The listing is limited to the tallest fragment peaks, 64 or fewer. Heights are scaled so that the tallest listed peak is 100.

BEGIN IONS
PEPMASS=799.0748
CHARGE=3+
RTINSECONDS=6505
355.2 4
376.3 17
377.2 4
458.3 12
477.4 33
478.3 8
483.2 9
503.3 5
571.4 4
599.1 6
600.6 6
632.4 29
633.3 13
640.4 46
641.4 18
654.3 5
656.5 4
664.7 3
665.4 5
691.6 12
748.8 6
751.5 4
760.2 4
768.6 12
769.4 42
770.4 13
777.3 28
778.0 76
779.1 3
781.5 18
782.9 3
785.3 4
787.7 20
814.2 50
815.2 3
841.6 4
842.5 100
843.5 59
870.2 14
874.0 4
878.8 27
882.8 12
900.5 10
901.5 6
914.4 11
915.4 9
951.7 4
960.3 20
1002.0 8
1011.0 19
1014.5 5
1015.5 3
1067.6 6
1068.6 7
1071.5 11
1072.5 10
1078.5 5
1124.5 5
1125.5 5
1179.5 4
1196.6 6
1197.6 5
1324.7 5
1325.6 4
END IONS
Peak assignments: y1 = 376.3, y2 = 477.4, y3 = 640.4, y4 = 769.4, y5 = 900.5, y6 = 1014.5, y7 = 1071.5, y8^2 = 600.6, y11^2 = 777.3, y13^2 = 882.8, b2 = 503.3, b3 = 632.4, b5 = 842.5, b7 = 1067.6, b8 = 1196.6, b8^2 = 599.1, b9 = 1324.7, b10^2 = 691.6, b12^2 = 814.2, b13^2 = 878.8, b14^2 = 960.3, b15^2 = 1011.0, y4-H2O = 751.5, y11-H2O^2 = 768.6, y1 iso1 = 377.2, y2 iso1 = 478.3, b3 iso1 = 633.3, y3 iso1 = 641.4, y4 iso1 = 770.4, b5 iso1 = 843.5, y5 iso1 = 901.5, y6 iso1 = 1015.5, b8 iso1 = 1197.6, b9 iso1 = 1325.6
Possible sequences:
1. [TMT6plex]-C[Carbamidomethyl]LEPLPQEQGNMEYTK[TMT6plex] | 0.99
Modifications: a TMT 6/10/11-plex tag on the N-terminus, carbamidomethylation on C1 and a TMT 6/10/11-plex tag on K16 | Molecular formula: C98[13C]8H169N23[15N]2O33S2 | Cleavages seen: 12 of 15 | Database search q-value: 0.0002 | Residues whose order the peaks leave open: C1-L2, P4-L5, P6-Q7

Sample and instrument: organism=Homo sapiens. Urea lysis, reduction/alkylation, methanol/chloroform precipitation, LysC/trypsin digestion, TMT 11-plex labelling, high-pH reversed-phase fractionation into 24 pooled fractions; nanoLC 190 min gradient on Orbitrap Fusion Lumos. Conditions of this sample: run type: fraction series; strain: Jurkat; material: cells; health: T-cell acute lymphoblastic leukemia cell line; time: 4 hours; tmt channels: vehicle (DMSO) x3, ALV1 1 µM, ALV2 1 µM; fraction: 7. Protease used: trypsin. Instrument: Orbitrap Fusion Lumos (fragmentation by CID). The fragment scans are low resolution (about ±0.5 m/z).